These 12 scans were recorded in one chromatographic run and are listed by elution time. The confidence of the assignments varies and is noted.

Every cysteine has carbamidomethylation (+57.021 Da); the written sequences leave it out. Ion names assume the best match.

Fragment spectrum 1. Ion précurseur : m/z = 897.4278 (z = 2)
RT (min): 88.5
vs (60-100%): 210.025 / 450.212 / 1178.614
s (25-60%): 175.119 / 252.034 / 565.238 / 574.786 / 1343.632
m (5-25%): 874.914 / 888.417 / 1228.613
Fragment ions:
450.212,y4
1343.632,b12
565.238,y5
175.119,y1
888.417,precursor-NH3 2+
1228.613,b11
Interpretation: TQGVEITVREDDGSMR via the M+1 peak
Assignment confidence: tentative, 60%

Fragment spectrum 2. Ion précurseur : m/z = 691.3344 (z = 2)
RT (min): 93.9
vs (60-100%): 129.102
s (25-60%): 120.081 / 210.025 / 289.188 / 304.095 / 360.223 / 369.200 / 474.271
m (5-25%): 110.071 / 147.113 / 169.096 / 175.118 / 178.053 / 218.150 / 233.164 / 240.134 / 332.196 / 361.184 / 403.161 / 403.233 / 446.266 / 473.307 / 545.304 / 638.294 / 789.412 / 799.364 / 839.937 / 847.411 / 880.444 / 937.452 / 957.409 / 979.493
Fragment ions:
369.200,y3
304.095,b3
880.444,y8
175.118,y1
403.161,b4
110.071,imm H
979.493,y9
638.294,y6
Interpretation: DMGVVIEGPN[Deamidated]HGR
Assignment confidence: fairly confident, 90%
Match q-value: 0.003; Source protein: 3-phosphoshikimate 1-carboxyvinyltransferase (aroA, Q88M05)

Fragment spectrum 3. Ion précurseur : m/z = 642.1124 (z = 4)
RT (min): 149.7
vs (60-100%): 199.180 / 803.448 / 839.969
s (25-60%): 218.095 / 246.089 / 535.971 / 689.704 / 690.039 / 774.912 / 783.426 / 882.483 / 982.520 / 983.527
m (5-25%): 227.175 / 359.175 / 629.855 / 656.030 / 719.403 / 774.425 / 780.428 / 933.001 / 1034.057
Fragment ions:
803.448,y15 2+
199.180,a2
690.039,y20 3+ isotope
983.527,y19 2+
689.704,y20 3+
882.483,y17 2+
535.971,y15 3+
933.001,y18 2+
629.855,y12 2+
227.175,b2
1034.057,y20 2+
656.030,y19 3+
Interpretation: ILTGITTTGTPHLGNYAGAIRPAIR via the M+1 peak
Assignment confidence: fairly confident, 90%
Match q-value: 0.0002; Source protein: Tryptophan--tRNA ligase (trpS, Q88NA1)

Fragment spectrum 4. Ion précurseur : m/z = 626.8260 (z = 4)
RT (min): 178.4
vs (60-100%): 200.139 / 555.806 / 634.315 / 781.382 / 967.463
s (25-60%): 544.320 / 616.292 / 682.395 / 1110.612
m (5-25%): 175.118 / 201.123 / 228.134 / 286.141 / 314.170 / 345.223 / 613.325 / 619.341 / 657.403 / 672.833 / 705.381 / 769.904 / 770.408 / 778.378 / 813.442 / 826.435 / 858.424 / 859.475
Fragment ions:
544.320,y5
616.292,b11 2+
672.833,b12 2+
657.403,y6
175.118,y1
859.475,y8
778.378,b15-H2O 2+
858.424,b17 2+
Interpretation: REFRADEAGAQLAGTAAMIGALQR via the M+1 peak
Assignment confidence: fairly confident, 90%
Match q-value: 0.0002; Source protein: Protease HtpX (htpX, Q88LQ8)

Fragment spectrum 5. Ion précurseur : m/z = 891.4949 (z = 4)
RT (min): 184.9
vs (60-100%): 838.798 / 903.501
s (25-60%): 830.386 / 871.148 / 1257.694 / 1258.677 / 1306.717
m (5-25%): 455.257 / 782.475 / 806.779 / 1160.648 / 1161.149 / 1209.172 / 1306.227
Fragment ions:
903.501,y25 3+
838.798,y23 3+
1257.694,y23 2+
1306.717,y24 2+ isotope
871.148,y24 3+
1161.149,y21 2+ isotope
1209.172,y22 2+
1306.227,y24 2+
1160.648,y21 2+
455.257,b5
Interpretation: AQAALLGQTPPPPPPVIKPAATTQYFLQAGSFRK via the M+1 peak
Assignment confidence: tentative, 60%

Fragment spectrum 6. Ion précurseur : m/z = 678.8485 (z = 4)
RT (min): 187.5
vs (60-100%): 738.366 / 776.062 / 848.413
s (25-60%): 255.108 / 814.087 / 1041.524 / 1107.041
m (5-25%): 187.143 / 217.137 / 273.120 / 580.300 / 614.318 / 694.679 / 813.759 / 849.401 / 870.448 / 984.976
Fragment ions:
738.366,y18 3+
848.413,y7
776.062,y19 3+
814.087,y20 3+ isotope
1107.041,y18 2+
255.108,b3-H2O
1041.524,y17 2+
813.759,y20 3+
694.679,y17 3+
580.300,y14 3+
273.120,b3
984.976,y16 2+
614.318,y5-H2O
Interpretation: NGTLIMIDDERILEHLSEEEKAR via the M+1 peak
Assignment confidence: tentative, 50%
Other possibilities: NGTLIMIDDERILEHLTDEEKAR via the M+1 peak (tentative, 40%)

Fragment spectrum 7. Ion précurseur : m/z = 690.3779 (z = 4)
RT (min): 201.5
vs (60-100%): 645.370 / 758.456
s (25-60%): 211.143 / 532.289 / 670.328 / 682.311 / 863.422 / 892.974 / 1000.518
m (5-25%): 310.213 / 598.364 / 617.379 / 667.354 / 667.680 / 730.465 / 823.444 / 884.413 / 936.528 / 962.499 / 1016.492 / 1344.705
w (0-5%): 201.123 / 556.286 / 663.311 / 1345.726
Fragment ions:
645.370,b5
758.456,b6
211.143,IP internal
1000.518,y19 2+
532.289,b4
730.465,a6
667.354,y19 3+
1344.705,y12
617.379,a5
201.123,y2-NH3
Interpretation: RFEVLIPSDGSVISGYTTVINKYAK via the M+1 peak
Assignment confidence: tentative, 60%

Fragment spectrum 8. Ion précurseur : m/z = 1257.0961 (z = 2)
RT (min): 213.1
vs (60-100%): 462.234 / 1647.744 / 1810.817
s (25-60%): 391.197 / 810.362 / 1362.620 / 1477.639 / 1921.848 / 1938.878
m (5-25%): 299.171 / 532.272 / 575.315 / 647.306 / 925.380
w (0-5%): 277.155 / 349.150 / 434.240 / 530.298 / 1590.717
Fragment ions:
1647.744,y15
1810.817,y16
462.234,b4
1477.639,y13
1362.620,b13
1921.848,y17-NH3
391.197,b3
810.362,y6
1938.878,y17
925.380,y7
647.306,y5
299.171,NAI internal
575.315,b5
532.272,y4
1590.717,y14
349.150,YNA internal
277.155,b2
434.240,a4
Interpretation: LYNAIQYGIDGN[Ammonia-loss]GLIDYDEVER
Assignment confidence: leaning, 70%

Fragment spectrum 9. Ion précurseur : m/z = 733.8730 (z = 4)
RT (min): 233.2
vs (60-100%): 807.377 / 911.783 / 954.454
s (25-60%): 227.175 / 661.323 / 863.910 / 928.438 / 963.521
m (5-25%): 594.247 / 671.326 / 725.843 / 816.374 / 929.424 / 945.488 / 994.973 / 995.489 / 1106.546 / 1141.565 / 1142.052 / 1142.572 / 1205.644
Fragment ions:
807.377,y13 2+
911.783,y23 3+
928.438,y15 2+
227.175,LI internal
863.910,y14 2+
963.521,b9
661.323,y11 2+
594.247,y5
725.843,y12 2+
1141.565,y19 2+
1205.644,b11
Interpretation: VVSLNHAELIELYEIRESLEGMACR via the M+1 peak
Assignment confidence: leaning, 75%
Other possibilities: VVSLNHAELLELYEIRESLEGMACR via the M+1 peak (doubtful, 15%)

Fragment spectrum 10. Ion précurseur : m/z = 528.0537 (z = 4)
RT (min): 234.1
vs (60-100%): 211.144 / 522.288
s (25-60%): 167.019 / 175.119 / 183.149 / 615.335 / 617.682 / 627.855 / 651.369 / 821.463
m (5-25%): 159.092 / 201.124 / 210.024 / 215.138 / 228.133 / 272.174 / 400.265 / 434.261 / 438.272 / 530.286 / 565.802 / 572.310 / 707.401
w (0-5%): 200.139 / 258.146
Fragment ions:
617.682,y17 3+
175.119,y1
615.335,y11 2+
565.802,y10 2+
530.286,y9 2+
707.401,y13 2+
572.310,y5
400.265,y3
272.174,y2
438.272,PLVQ internal
258.146,b3
Interpretation: SGLPLVQLAVALDKMGDKPR via the M+1 peak
Assignment confidence: fairly confident, 90%
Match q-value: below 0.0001; Source protein: Alpha-2-macroglobulin (yfhM, Q88QC4)

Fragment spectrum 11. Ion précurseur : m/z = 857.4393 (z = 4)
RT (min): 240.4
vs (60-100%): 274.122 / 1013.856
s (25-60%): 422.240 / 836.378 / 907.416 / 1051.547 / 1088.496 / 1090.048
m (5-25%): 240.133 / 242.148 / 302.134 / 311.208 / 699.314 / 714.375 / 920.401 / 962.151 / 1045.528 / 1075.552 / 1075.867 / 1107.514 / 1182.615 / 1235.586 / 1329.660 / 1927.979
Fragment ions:
274.122,b3
1013.856,y27 3+
1090.048,y19 2+
907.416,y8
1051.547,y28 3+
836.378,y7
1107.514,y10
699.314,y6
1182.615,y21 2+
1235.586,y11
242.148,LQ internal
Interpretation: AMAIGVNEYLGKPYQESLLLQSIAHWSQAHA via the M+1 peak
Assignment confidence: fairly confident, 85%
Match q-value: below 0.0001; Source protein: Chemotaxis protein CheA (PP_4988, Q88D40)

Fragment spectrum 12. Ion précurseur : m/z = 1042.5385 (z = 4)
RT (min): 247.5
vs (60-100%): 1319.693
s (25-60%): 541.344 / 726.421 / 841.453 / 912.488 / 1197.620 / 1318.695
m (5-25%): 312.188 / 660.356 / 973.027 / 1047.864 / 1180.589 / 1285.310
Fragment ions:
912.488,y9
541.344,y5
726.421,y7
1197.620,y12
841.453,y8
1285.310,y36 3+
312.188,b3
1180.589,y12-NH3
Interpretation: LPTPFATFTMHGFLDEATGREHVVLSLGDIADGQPVLGR via the M+2 peak
Assignment confidence: tentative, 60%

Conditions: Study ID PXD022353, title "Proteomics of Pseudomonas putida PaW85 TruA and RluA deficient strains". The sample comes from Pseudomonas putida KT2440. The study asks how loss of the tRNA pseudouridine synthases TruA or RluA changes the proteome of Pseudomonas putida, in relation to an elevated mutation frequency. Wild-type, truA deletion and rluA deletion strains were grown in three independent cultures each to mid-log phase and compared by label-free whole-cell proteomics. Proteolytic enzyme: trypsin. The experiment used LTQ Orbitrap XL as its mass spectrometer.